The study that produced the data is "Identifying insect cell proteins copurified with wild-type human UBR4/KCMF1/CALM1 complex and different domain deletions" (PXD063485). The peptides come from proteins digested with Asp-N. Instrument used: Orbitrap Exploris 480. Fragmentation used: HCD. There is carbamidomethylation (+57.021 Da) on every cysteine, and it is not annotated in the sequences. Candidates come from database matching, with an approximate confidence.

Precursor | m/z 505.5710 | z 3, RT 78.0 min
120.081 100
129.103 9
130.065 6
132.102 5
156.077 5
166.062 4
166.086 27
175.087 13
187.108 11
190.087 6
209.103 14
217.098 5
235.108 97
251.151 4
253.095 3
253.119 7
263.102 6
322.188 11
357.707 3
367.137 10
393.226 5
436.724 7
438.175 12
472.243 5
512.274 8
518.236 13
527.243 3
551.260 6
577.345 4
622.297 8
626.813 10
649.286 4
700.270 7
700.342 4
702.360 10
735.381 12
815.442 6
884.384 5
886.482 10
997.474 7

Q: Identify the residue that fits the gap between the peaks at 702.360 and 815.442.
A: The gap equals 113.082 and corresponds to leucine or isoleucine (L/I), which has a residue mass of 113.084.

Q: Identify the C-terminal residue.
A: Phenylalanine, symbol F.

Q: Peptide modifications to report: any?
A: No, none.

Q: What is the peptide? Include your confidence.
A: {"DFNDHALAIHAGSF": "near certain"}

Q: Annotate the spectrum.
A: {"166.086": "y_1", "253.119": "y_2", "518.236": "y_5", "702.360": "y_7", "815.442": "y_8", "886.482": "y_9", "512.274": "y_10(2+)", "626.813": "y_12(2+)", "700.342": "y_13(2+)", "263.102": "b_2", "700.270": "b_6", "884.384": "b_8", "997.474": "b_9", "235.108": "a_2", "209.103": "internal-HA", "251.151": "internal-IH", "253.095": "internal-DH", "322.188": "internal-HAL", "367.137": "internal-NDH", "393.226": "internal-HALA", "438.175": "internal-NDHA", "120.081": "imm F"}

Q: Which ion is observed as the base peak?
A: Ion imm F is the peak at m/z 120.081: the immonium ion of phenylalanine.

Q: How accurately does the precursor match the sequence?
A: The error is -2.5 ppm relative to the theoretical m/z of 505.5723.